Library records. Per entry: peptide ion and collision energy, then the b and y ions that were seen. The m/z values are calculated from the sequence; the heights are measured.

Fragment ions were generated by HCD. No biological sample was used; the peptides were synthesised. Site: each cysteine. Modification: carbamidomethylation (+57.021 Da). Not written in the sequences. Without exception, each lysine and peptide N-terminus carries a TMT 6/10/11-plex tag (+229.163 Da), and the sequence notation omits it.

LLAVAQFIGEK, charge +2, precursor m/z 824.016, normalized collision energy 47
343.254 [999] b(1)
376.276 [290] y(1)
456.338 [809] b(2)
505.318 [70] y(2)
527.375 [799] b(3)
562.340 [260] y(3)
626.444 [310] b(4)
675.424 [100] y(4)
697.481 [170] b(5)
822.492 [60] y(5)
825.540 [100] b(6)
950.551 [20] y(6)
972.608 [20] b(7)
1021.588 [30] y(7)

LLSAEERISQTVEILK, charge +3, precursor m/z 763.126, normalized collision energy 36
245.184 [10] y(2)++
343.254 [659] b(1)
376.276 [709] y(1)
456.338 [340] b(2)
489.360 [519] y(2)
514.801 [270] b(7)++
543.370 [170] b(3)
571.343 [30] b(8)++
602.444 [390] y(3)
614.407 [190] b(4)
614.859 [60] b(9)++
678.888 [90] b(10)++
708.443 [340] y(10)++
729.412 [190] b(11)++
731.486 [529] y(4)
743.450 [679] b(5)
772.964 [999] y(11)++
778.946 [170] b(12)++
830.555 [260] y(5)
837.485 [70] y(12)++
843.467 [749] b(13)++
872.493 [190] b(6)
873.004 [140] y(13)++
900.009 [430] b(14)++
916.520 [519] y(14)++
931.603 [200] y(6)
956.551 [290] b(15)++
973.062 [819] y(15)++
1028.594 [30] b(7)
1059.661 [80] y(7)
1141.678 [10] b(8)
1146.693 [160] y(8)
1228.710 [20] b(9)
1259.777 [100] y(9)
1356.768 [20] b(10)
1457.816 [30] b(11)
1556.885 [20] b(12)
1685.927 [70] b(13)
1799.011 [30] b(14)
1912.095 [30] b(15)

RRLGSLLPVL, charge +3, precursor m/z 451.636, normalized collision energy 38
132.102 [170] y(1)
328.223 [20] y(3)
400.259 [100] b(5)++
456.801 [519] b(6)++
513.343 [999] b(7)++
561.869 [220] b(8)++
611.403 [50] b(9)++
912.594 [20] b(6)

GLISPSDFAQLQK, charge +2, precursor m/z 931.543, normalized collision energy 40
287.192 [619] b(1)
376.276 [380] y(1)
400.276 [999] b(2)
504.334 [260] y(2)
513.360 [539] b(3)
600.392 [400] b(4)
617.418 [200] y(3)
745.477 [90] y(4)
784.477 [30] b(6)
816.514 [70] y(5)
899.504 [320] b(7)
963.582 [90] y(6)
1046.572 [80] b(8)
1078.609 [20] y(7)
1117.609 [60] b(9)
1165.641 [20] y(8)
1245.668 [60] b(10)
1262.694 [50] y(9)
1349.726 [30] y(10)
1358.752 [10] b(11)